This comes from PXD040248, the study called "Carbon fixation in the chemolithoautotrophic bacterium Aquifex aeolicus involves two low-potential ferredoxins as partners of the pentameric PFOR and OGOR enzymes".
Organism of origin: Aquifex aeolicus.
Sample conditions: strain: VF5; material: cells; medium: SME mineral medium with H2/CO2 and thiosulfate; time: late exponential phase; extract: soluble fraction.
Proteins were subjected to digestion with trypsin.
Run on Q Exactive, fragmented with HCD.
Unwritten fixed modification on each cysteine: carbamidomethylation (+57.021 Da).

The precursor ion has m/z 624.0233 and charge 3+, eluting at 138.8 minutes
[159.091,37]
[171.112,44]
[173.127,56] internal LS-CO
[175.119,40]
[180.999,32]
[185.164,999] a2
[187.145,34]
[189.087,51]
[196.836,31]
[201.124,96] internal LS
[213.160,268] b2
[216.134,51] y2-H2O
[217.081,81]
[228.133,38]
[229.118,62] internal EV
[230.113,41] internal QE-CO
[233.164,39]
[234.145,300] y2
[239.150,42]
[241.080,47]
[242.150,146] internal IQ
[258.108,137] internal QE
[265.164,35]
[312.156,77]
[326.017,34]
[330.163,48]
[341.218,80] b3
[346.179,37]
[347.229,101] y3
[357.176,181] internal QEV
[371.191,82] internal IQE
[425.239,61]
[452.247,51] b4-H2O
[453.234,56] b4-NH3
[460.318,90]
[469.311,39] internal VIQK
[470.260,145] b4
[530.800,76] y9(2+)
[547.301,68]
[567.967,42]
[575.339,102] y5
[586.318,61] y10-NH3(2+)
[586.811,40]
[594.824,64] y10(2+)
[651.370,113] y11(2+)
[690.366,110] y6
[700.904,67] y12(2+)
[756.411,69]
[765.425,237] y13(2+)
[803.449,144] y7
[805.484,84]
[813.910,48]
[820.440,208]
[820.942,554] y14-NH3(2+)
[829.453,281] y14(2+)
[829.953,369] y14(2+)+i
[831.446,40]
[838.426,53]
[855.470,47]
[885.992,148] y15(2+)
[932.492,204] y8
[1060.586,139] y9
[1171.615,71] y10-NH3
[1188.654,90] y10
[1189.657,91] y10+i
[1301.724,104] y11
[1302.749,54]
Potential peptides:
1. VIQEVIQKEIDDLLSK: 99%
Mods: none; Elemental formula: C83H144N20O28; Monoisotopic mass: 1869.0459 Da; Precursor mass error: +1.2 ppm; Matched intensity: 78%; Bond coverage: 13 of 15; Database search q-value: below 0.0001; Observed mass: 1869.048 Da; Order taken from the database: D12-L13, S15-K16